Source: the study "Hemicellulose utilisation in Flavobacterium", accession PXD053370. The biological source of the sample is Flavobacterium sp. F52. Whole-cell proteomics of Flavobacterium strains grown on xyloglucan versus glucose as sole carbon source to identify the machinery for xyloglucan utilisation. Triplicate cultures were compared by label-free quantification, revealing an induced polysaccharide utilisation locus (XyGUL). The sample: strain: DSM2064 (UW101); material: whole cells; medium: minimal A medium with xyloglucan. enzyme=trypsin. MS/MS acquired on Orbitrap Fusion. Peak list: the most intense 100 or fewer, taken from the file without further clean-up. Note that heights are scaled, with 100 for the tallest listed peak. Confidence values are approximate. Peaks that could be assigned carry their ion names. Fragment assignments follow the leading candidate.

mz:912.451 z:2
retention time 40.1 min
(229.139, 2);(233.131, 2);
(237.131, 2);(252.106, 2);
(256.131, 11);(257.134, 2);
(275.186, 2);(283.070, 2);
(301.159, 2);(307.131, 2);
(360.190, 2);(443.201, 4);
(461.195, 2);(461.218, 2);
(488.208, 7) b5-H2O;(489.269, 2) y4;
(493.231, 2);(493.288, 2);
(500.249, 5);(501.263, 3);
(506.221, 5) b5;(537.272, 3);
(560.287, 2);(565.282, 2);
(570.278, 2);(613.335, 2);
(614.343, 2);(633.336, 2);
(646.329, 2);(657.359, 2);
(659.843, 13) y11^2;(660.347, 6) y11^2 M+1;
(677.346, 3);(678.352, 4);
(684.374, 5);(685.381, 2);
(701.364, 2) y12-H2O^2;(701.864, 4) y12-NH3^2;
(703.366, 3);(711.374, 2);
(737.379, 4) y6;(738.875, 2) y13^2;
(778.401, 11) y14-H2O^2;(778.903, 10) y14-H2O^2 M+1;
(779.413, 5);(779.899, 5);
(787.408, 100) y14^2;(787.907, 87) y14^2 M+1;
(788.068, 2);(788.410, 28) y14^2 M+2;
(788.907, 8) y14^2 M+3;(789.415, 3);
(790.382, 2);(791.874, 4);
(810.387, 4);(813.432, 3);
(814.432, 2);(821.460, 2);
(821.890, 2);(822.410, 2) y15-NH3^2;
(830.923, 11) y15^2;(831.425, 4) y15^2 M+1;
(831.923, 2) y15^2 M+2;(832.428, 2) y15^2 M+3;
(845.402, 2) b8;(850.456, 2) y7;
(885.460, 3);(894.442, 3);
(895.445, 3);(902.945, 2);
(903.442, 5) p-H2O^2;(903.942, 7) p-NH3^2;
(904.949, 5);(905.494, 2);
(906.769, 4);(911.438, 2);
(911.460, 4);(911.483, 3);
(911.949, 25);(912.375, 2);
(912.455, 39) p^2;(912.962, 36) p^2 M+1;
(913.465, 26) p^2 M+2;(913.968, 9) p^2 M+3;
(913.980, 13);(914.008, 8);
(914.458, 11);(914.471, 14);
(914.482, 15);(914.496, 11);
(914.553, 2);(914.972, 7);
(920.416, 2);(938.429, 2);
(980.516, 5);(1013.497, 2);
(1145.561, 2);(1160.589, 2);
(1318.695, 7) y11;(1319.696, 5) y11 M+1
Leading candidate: YSPGTPEIEIFTENVK 0.99
Monoisotopic mass: 1822.8989 Da
Share of listed intensity explained: 62%
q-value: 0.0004
Order taken from the database: G4-T5, P6-I8, F11-T12, E13-K16